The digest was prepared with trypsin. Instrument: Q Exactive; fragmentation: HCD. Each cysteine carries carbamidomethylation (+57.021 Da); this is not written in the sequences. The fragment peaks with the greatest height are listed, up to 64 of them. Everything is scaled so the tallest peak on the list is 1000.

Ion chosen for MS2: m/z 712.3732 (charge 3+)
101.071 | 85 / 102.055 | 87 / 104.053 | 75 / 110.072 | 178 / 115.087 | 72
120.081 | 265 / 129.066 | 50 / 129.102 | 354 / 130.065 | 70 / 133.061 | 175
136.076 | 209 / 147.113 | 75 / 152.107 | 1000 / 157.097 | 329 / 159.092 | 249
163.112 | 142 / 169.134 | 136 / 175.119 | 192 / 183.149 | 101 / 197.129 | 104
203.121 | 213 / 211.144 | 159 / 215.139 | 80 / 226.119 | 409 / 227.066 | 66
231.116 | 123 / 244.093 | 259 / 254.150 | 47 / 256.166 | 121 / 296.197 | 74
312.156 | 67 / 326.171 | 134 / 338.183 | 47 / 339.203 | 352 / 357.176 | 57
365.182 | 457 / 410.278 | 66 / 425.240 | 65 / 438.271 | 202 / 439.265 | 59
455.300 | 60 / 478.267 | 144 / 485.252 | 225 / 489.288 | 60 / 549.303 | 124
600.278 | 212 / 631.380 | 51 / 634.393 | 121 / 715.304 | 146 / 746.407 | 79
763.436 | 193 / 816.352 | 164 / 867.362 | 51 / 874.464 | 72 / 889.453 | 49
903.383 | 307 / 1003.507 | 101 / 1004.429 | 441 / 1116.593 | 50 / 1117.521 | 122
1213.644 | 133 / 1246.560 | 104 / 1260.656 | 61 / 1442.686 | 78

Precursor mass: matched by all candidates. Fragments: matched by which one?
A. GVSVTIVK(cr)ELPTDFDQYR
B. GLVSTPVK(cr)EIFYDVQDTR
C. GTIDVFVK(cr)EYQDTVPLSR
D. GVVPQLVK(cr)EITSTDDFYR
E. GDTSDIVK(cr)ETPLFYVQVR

Selected: D, GVVPQLVK(cr)EITSTDDFYR. Count the b and y ions that match: 3 for A, 1 for B, 1 for C, 13 for D and 1 for E.

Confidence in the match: near certain
Ions assigned: 101.07: imm Q; 102.06: imm E; 120.08: imm F; 129.10: a2; 136.08: imm Y; 157.10: b2; 175.12: y1; 256.17: b3; 296.20: int. VVP; 338.18: y2; 339.20: int. PQL; 425.24: int. VK(cr)E; 438.27: int. VPQL; 485.25: y3; 600.28: y4; 634.39: int. PQLVK(cr); 715.30: y5; 763.44: int. PQLVK(cr)E; 816.35: y6; 903.38: y7; 1004.43: y8; 1117.52: y9; 1246.56: y10; 1442.69: y11